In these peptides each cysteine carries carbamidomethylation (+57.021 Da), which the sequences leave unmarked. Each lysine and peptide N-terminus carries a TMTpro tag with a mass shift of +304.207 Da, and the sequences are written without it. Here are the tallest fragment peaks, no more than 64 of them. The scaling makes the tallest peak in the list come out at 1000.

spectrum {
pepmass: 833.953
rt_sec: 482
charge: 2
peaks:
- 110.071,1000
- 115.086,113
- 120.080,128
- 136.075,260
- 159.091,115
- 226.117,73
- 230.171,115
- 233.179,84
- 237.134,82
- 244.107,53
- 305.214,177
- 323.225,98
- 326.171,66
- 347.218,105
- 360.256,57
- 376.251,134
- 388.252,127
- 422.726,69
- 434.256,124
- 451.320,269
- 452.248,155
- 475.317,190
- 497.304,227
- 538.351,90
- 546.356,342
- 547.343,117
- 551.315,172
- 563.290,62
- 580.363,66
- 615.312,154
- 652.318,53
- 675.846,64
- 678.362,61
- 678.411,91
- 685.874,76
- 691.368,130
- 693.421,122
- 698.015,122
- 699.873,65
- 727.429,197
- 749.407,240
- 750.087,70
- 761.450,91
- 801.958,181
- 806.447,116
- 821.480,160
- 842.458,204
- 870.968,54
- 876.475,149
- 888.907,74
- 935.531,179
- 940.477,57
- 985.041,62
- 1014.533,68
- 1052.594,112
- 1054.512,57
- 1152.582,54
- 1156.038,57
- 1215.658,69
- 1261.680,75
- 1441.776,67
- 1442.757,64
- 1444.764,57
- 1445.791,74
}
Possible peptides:
- M[+15.9949]YPIDFEK 0.99
PTMs: oxidation on M1 | Formula: C65[13C]14H121N11[15N]4O21S | Calculated mass: 1665.8933 Da | Cleavages seen: 6 of 7 | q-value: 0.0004 | Protein's organism: Homo sapiens | Order not shown by the fragments: P3-I4
Explained peaks:
mz,ion
451.32,y1+
136.08,immonium Y
842.46,y4+
727.43,y3+
801.96,prec-CH4SO++
305.21,tag ion
551.32,b2-CH4SO+
452.25,b1+
615.31,b2+
876.48,b5-CH4SO+
120.08,immonium F
1052.59,y6+
761.45,b4-CH4SO+
1215.66,y7+
580.36,y2+
326.17,internal-PID
940.48,b5+

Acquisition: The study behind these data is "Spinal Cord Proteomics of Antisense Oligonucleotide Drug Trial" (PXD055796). Sample origin: Homo sapiens. Sample details: run type: fraction series; material: spinal cord tissue; extract: high-pH reversed-phase peptide fraction; fraction: 86. The digestion used trypsin. Spectra from Orbitrap Astral, fragmentation method HCD.